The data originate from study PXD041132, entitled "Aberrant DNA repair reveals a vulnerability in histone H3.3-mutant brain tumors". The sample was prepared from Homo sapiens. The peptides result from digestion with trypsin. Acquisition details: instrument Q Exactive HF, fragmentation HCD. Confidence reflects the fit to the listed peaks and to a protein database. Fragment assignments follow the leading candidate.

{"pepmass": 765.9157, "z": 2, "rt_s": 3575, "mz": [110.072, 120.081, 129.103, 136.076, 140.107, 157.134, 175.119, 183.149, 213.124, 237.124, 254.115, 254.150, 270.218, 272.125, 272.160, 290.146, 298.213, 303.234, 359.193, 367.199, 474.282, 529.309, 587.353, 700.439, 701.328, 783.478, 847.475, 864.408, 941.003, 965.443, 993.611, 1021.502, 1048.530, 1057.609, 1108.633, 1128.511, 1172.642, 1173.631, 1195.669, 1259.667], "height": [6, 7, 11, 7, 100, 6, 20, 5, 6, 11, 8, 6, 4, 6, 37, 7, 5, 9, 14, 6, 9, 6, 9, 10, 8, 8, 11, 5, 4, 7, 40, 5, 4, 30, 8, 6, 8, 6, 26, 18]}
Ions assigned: 175.119: y1, 254.150: b2-H2O, 272.160: b2, 290.146: y2, 359.193: b3, 529.309: y8++, 587.353: y4, 700.439: y5, 783.478: y6-CH4SO, 847.475: y6, 993.611: y8-CH4SO, 1057.609: y8, 1108.633: y9-CH4SO, 1172.642: y9, 1195.669: y10-CH4SO, 1259.667: y10
Top hit: SK[+56.0262]SDPIM[+15.9949]LLK[+56.0262]DR
Match confidence: 90%
Monoisotopic mass: 1529.8123 Da | Mass error: +2.9 ppm | Intensity explained: 51% | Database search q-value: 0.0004 | Protein match: Pyruvate dehydrogenase E1 component subunit alpha, somatic form, mitochondrial (PDHA1, P08559) | Organism: Homo sapiens